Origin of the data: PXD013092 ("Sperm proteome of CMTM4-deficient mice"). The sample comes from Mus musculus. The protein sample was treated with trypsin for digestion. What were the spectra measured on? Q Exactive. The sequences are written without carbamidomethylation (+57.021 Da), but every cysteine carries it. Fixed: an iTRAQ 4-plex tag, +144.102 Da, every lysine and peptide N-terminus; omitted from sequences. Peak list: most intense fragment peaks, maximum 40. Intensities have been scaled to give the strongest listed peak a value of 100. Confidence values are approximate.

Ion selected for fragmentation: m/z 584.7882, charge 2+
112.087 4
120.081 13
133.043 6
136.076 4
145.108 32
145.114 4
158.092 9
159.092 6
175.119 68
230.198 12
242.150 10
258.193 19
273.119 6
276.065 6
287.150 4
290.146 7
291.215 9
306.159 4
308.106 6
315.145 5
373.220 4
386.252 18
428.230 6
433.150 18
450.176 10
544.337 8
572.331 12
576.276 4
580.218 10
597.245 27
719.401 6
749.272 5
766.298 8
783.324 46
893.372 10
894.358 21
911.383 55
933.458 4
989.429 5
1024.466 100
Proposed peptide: LQWFCDR
P(correct): 99%
Error: +0.1 ppm
Intensity explained: 75%
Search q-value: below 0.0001
Protein: Leucine-rich PPR motif-containing protein, mitochondrial (Lrpprc, Q6PB66)
Protein positions: 922-928
Protein's organism: Mus musculus
Precursor neutral mass: 1167.562 Da
Residues whose order the peaks leave open: none
Fragment annotation:
112.087: Imm-R-NH3
120.081: Imm-F
133.043: Imm-C(cam)
145.108: tag ion
158.092: y1-NH3
159.092: Imm-W
175.119: y1
230.198: a1
258.193: b1
273.119: y2-NH3
276.065: int(CD)
287.150: int(QW-CO)
290.146: y2
308.106: int(FC)
315.145: int(QW)
386.252: b2
433.150: y3-NH3
450.176: y3
544.337: a3
572.331: b3
576.276: parent-NH3++
580.218: y4-NH3
597.245: y4
719.401: b4
766.298: y5-NH3
783.324: y5
893.372: y6-H2O
894.358: y6-NH3
911.383: y6